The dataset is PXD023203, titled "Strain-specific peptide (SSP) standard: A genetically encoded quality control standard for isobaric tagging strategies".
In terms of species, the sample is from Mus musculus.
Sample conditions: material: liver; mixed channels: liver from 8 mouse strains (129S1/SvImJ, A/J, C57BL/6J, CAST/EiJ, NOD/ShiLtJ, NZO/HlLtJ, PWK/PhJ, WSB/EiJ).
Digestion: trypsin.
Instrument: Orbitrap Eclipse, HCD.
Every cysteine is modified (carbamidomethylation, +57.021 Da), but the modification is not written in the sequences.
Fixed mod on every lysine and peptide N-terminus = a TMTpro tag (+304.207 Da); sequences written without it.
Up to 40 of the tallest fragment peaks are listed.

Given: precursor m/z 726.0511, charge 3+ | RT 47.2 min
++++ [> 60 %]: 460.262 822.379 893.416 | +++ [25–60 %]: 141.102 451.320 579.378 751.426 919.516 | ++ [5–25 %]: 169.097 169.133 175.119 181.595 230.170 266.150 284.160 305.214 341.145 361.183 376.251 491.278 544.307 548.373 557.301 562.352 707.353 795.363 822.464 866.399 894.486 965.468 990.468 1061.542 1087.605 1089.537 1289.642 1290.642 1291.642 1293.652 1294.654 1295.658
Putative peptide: ADTDDAPVPAPAGDQK, probability 0.99
Modified residues: only the fixed ones
Formula: C81[13C]14H152N20[15N]4O33
Error: +0.5 ppm
Bonds covered: 12 of 15
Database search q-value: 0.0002
From protein: Nucleobindin-1 (Nucb1, Q02819)
Species: Mus musculus
Precursor neutral mass: 2175.131 Da
Annotated peaks:
| m/z | ion |
|---|---|
| 141.102 | internal-AP-CO |
| 169.097 | internal-AP |
| 266.150 | internal-PAP |
| 305.214 | tag ion |
| 341.145 | internal-PAGD |
| 376.251 | b1 |
| 451.320 | y1 |
| 460.262 | y6²⁺ |
| 491.278 | b2 |
| 544.307 | y8²⁺ |
| 562.352 | y2-NH3 |
| 579.378 | y2 |
| 707.353 | b4 |
| 751.426 | y4 |
| 822.379 | b5 |
| 822.464 | y5 |
| 893.416 | b6 |
| 919.516 | y6 |
| 990.468 | b7 |
| 1061.542 | a8 |
| 1087.605 | y8 |
| 1089.537 | b8 |